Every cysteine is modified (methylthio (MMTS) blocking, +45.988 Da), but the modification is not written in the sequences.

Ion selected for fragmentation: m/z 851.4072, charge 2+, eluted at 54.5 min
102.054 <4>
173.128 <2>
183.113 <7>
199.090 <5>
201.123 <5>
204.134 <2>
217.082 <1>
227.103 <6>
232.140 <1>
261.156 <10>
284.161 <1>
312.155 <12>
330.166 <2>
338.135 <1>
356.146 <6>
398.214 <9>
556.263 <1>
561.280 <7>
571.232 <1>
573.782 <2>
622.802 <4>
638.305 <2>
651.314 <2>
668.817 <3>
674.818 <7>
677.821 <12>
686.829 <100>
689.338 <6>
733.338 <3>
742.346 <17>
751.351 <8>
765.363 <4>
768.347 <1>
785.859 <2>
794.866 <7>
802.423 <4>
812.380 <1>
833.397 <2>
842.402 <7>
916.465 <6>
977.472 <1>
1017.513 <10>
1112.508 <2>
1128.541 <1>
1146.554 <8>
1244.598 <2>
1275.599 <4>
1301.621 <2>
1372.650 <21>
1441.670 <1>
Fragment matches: y2 +GK 204.134, y3 +G 261.156, y4 +H 398.214, y5 +Y 561.280, y6 +Q 689.338, y7 +L 802.423, y8 +N 916.465, y9 +T 1017.513, y10 +E 1146.554, y10++ 573.782, y11 +E 1275.599, y11++ 638.305, y12 +P 1372.650, y12++ 686.829, y13++ +E 751.351, y14++ +S 794.866, b2 +LS 201.123, b3 +E 330.166, b5 +PE 556.263, b12 1441.670, y10-H2O 1128.541, y12-H2O++ 677.821, y13-H2O++ 742.346, y14-H2O++ 785.859, b2-H2O 183.113, b3-H2O 312.155, b7-H2O 768.347, a2 173.128, prec-H2O++ 842.402, int SE 217.082, int EP 227.103, int EPE-H2O 338.135, int EPE 356.146, immonium E 102.054
Possible identities:
  LSEPEETNLQYHGGK, high, 99%
Modified residues: none; Monoisotopic mass: 1700.8006 Da; Share of listed intensity explained: 88%; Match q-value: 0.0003; Protein: Sushi domain-containing protein (HPBE_LOCUS4422, A0A183FDR1); Location: 164-178; Protein's organism: Heligmosomoides polygyrus; Order not fixed by the main ion series: G14-K15

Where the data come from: The sample comes from Heligmosomoides polygyrus bakeri. The study compares the excretory-secretory proteins of Heligmosomoides polygyrus bakeri fourth-stage larvae, males and females, that developed in mice with dextran sulphate sodium-induced colitis or in untreated control mice. Larvae were collected six days after infection, cultured by sex, and their secreted proteins identified by LC-MS/MS. Sample conditions: material: excretory-secretory products; time: L4 stage (6 days post infection). Cleavage enzyme: trypsin. Data were collected on LTQ Orbitrap Elite.